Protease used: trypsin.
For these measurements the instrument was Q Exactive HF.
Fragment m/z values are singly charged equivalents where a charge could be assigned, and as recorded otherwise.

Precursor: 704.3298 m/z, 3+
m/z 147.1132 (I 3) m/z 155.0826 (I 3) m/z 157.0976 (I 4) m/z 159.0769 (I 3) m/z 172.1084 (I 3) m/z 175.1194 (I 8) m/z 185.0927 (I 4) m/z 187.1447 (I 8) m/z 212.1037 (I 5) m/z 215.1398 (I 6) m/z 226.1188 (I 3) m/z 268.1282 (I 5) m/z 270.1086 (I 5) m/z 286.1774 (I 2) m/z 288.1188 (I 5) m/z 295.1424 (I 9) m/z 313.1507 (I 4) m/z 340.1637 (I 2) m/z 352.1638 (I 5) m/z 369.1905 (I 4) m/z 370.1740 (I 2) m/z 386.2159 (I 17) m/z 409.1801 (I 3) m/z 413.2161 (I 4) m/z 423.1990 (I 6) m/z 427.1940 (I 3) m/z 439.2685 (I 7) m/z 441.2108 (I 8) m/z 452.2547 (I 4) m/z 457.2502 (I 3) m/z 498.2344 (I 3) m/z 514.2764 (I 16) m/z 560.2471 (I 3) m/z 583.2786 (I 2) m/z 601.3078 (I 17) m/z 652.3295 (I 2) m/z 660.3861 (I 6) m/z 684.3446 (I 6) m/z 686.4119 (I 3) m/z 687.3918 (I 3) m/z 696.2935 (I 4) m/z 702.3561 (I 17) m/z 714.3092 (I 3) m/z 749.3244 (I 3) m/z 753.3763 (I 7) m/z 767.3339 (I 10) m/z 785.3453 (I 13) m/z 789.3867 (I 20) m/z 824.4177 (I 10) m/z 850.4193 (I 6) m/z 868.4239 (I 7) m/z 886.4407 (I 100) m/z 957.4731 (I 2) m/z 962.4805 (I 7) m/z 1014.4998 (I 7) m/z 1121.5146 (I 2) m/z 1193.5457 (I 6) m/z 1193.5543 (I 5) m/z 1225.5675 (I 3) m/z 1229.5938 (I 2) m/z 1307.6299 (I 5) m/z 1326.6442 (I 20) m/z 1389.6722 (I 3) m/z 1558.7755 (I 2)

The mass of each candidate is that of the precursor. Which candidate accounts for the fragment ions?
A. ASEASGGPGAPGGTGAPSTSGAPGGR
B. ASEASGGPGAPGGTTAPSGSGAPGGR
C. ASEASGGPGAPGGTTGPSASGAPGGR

The answer is A.

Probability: 0.99
Explained peaks: 155.0826 -> int GP; 157.0976 -> int PS-CO; 159.0769 -> b2; 175.1194 -> y1; 185.0927 -> int PS; 212.1037 -> int GGP; 226.1188 -> int PGA; 270.1086 -> b3-H2O; 288.1188 -> b3; 313.1507 -> int PGGT; 369.1905 -> y4-NH3; 370.1740 -> int PGGTG; 386.2159 -> y4; 441.2108 -> int PGGTGA; 457.2502 -> y5; 514.2764 -> y6; 601.3078 -> y7; 684.3446 -> y8-H2O; 696.2935 -> b9-H2O; 702.3561 -> y8; 714.3092 -> b9; 767.3339 -> b10-H2O; 785.3453 -> b10; 789.3867 -> y9; 868.4239 -> y10-H2O; 886.4407 -> y10; 957.4731 -> y11; 1014.4998 -> y12; 1229.5938 -> y15; 1326.6442 -> y16